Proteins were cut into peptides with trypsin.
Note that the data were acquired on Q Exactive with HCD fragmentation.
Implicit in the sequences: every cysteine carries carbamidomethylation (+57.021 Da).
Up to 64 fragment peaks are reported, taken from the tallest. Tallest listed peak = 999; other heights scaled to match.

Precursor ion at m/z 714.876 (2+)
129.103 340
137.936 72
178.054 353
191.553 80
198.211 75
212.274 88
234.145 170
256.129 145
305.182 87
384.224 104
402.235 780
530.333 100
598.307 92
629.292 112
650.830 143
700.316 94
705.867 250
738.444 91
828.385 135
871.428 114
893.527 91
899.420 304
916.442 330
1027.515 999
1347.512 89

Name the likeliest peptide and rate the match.
1. VRDEEAAGAKPASK, firm

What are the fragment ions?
{"y2": 234.145, "y3": 305.182, "y4": 402.235, "y5": 530.333, "b5": 629.292, "b8": 828.385, "b9": 899.420, "b10": 1027.515, "b12++": 598.307, "y1-H2O": 129.103, "y4-H2O": 384.224, "a9": 871.428, "precursor-H2O++": 705.867, "int(PAS)": 256.129}

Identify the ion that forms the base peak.
m/z 1027.515 corresponds to b10, i.e. the first 10 residues (VRDEEAAGAK), charge 1+.

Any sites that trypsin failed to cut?
The missed-cleavage count is 1, with no cut after R2.

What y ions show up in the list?
y2, y3, y4 and y5.

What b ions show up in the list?
b5, b8, b9, b10 and b12.